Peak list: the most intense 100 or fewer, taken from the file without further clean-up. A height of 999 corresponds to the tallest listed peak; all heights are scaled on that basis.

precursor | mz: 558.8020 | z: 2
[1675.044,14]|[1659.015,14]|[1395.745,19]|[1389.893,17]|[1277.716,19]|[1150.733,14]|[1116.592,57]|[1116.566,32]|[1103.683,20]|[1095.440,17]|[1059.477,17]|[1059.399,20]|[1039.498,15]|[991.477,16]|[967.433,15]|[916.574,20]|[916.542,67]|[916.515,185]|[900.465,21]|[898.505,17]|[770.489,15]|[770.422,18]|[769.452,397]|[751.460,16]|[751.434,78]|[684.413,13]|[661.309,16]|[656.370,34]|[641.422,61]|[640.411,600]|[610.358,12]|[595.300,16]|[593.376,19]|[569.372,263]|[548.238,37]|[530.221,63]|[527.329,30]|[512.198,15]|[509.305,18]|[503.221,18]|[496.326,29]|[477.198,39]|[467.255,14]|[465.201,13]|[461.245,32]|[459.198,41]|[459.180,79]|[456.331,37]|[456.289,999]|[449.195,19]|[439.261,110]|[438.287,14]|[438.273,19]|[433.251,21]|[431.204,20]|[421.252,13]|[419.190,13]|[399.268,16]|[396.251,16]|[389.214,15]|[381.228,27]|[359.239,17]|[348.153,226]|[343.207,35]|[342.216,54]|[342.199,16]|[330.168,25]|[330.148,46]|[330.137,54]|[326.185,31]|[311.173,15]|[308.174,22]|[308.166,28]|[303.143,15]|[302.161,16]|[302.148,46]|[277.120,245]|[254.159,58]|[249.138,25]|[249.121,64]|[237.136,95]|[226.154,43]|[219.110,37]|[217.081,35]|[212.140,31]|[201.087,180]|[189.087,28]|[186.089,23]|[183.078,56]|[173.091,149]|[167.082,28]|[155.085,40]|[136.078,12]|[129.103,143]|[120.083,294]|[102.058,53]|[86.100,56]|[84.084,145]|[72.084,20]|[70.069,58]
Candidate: EAFEAIPRAL
Confidence: very high
Protein: T-complex protein 1 subunit theta (CCT8, P50990)
Fragment ions: 359.24 y3, 456.29 y4, 569.37 y5, 640.41 y6, 769.45 y7, 916.52 y8, 201.09 b2, 348.15 b3, 477.20 b4, 548.24 b5, 661.31 b6, 342.22 y3-NH3, 439.26 y4-NH3, 751.43 y7-H2O, 898.51 y8-H2O, 183.08 b2-H2O, 330.15 b3-H2O, 459.18 b4-H2O, 530.22 b5-H2O, 173.09 a2, 1116.59 p, 219.11 internal AF, 254.16 internal PR, 419.19 internal AFEA, 120.08 F immonium

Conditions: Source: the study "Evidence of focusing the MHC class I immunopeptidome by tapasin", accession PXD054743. Species: Homo sapiens. Experimental condition: strain: LCL 721.220; material: B-lymphoblast cell line; genotype: HLA-B*44:02 with tapasin; extract: MHC class I immunoaffinity purified peptides, acid eluted; fraction: 2. Peptides analyzed as is, no protease digest. Mass spectrometer: TripleTOF 5600.